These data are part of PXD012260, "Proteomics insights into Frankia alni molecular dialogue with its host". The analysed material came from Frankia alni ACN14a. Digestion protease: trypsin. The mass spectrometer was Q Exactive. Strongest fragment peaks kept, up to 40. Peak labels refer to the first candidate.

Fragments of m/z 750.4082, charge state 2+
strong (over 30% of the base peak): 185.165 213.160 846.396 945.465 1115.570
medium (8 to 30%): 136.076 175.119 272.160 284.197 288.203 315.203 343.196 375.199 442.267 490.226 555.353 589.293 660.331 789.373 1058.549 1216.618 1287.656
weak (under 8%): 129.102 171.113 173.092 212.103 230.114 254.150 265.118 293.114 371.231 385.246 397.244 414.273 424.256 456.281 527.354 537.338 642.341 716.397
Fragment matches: 175.119 is y1 | 375.199 is y3 | 490.226 is y4 | 589.293 is y5 | 660.331 is y6 | 789.373 is y7 | 846.396 is y8 | 945.465 is y9 | 1058.549 is y10 | 1115.570 is y11 | 1216.618 is y12 | 1287.656 is y13 | 213.160 is b2 | 284.197 is b3 | 385.246 is b4 | 442.267 is b5 | 555.353 is b6 | 424.256 is b5-H2O | 537.338 is b6-H2O | 185.165 is a2 | 414.273 is a5 | 527.354 is a6 | 171.113 is internal VA | 173.092 is internal AT | 212.103 is internal ATG-H2O | 230.114 is internal ATG | 254.150 is internal VAT-H2O | 272.160 is internal VAT | 343.196 is internal ATGL | 371.231 is internal TGLV
Best candidate: LVATGLVGEAVDAER
ID confidence: high, 99%
Mods: none
Molecular formula: C64H110N18O23
Calculated mass: 1498.7991 Da
Share of listed intensity explained: 89%
Cleavages seen: 12 of 14
From protein: Translation initiation inhibitor putative signal peptide (FRAAL6552, Q0RBK9)
Location: 48-62
Observed mass: 1498.802 Da
Order taken from the database: L1-V2, A13-E14